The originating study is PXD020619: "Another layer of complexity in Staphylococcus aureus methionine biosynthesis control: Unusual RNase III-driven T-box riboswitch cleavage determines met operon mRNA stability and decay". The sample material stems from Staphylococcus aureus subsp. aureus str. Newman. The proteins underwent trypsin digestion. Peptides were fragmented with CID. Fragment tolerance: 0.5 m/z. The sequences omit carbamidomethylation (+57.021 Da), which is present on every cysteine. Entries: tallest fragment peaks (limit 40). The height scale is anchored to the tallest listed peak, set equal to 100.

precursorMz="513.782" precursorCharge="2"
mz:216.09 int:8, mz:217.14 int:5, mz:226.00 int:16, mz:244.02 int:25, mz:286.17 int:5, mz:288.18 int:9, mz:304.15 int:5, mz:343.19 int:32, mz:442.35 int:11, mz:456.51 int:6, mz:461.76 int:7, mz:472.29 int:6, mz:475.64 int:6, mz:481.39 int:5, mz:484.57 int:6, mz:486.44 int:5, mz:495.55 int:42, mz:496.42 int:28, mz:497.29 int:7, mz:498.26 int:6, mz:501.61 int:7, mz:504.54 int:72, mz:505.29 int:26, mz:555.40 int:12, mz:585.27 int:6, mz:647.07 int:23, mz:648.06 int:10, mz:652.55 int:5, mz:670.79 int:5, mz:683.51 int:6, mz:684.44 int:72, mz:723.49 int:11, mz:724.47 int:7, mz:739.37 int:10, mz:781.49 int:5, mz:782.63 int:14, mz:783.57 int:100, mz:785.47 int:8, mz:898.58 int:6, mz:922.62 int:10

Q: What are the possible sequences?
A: NEVEIVSTK[+8.0142]
Assignment confidence: near certain

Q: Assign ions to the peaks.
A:
  442.35 y4
  555.40 y5
  684.44 y6
  783.57 y7
  244.02 b2
  472.29 b4
  585.27 b5
  226.00 b2-H2O
  216.09 a2
  343.19 b3 or y3
  504.54 p-H2O 2+

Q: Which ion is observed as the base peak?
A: Identity of m/z 783.57: y7 - the last 7 residues (VEIVSTK), charge 1+.